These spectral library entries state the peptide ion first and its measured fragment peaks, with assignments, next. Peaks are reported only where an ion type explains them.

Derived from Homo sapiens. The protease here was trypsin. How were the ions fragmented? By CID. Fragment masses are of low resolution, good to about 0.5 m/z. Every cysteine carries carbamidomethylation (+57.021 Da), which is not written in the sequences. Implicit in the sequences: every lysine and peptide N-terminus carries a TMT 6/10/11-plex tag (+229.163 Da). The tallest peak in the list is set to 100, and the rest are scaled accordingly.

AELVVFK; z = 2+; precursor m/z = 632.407
#1 Ion at 273.26, int. 9 "a1"
#2 Ion at 301.17, int. 23 "b1"
#3 Ion at 376.29, int. 61 "y1"
#4 Ion at 377.27, int. 7 "y1 13C"
#5 Ion at 402.27, int. 12 "a2"
#6 Ion at 430.20, int. 71 "b2"
#7 Ion at 431.11, int. 9 "b2 13C"
#8 Ion at 523.33, int. 92 "y2"
#9 Ion at 524.33, int. 16 "y2 13C"
#10 Ion at 543.36, int. 83 "b3"
#11 Ion at 544.45, int. 11 "b3 13C"
#12 Ion at 604.25, int. 6 "y3-H2O"
#13 Ion at 622.42, int. 100 "y3"
#14 Ion at 642.51, int. 92 "b4"
#15 Ion at 721.44, int. 56 "y4"
#16 Ion at 722.53, int. 12 "y4 13C"
#17 Ion at 741.35, int. 59 "b5"
#18 Ion at 742.33, int. 22 "b5 13C"
#19 Ion at 834.49, int. 53 "y5"
#20 Ion at 835.55, int. 11 "y5 13C"
#21 Ion at 888.53, int. 24 "b6"
#22 Ion at 889.49, int. 7 "b6 13C"
#23 Ion at 963.53, int. 36 "y6"
Match confidence: 0.99